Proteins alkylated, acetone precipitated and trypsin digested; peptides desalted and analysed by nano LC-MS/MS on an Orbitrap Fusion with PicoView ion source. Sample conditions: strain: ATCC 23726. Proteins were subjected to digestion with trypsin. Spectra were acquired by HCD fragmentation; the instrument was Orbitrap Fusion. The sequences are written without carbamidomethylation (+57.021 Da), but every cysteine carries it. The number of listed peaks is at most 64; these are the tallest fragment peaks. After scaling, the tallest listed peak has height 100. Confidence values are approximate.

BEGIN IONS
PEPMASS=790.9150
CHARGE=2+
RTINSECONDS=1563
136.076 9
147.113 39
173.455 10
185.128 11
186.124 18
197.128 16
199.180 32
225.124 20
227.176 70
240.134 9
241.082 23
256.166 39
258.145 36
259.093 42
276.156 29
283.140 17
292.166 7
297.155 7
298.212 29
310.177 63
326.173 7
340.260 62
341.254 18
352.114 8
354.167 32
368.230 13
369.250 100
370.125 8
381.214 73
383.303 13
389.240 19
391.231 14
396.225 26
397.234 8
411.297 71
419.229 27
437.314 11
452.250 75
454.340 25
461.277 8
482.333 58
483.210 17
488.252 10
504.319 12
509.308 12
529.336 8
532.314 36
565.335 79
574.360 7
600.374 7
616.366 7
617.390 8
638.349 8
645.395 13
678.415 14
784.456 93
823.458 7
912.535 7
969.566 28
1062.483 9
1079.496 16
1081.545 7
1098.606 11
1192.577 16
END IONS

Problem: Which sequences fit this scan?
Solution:
1. (pyro)-QLEEEGKPANIIEK (99%)

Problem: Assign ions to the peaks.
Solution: 147.11 (y1); 197.13 (a2); 225.12 (b2); 258.15 (y2-H2O); 276.16 (y2); 283.14 (int(PAN)); 326.17 (a3); 354.17 (b3); 389.24 (y3); 396.23 (int(PANI)); 483.21 (b4); 509.31 (int(PANII)); 616.37 (y5); 638.35 (int(PANIIE)); 784.46 (y7); 912.54 (y8); 969.57 (y9); 1062.48 (b10-NH3); 1079.50 (b10); 1098.61 (y10); 1192.58 (b11)

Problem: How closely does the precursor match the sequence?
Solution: The m/z calculates to 790.9120, so the error is +3.9 ppm.

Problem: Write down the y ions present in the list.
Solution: y1, y2, y3, y5, y7, y8, y9 and y10.

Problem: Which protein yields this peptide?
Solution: Elongation factor Ts (tsf, Q8R600), residues 217 to 230.

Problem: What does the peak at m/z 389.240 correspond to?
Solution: m/z 389.240 = y3; the last 3 residues (IEK), charge 1+.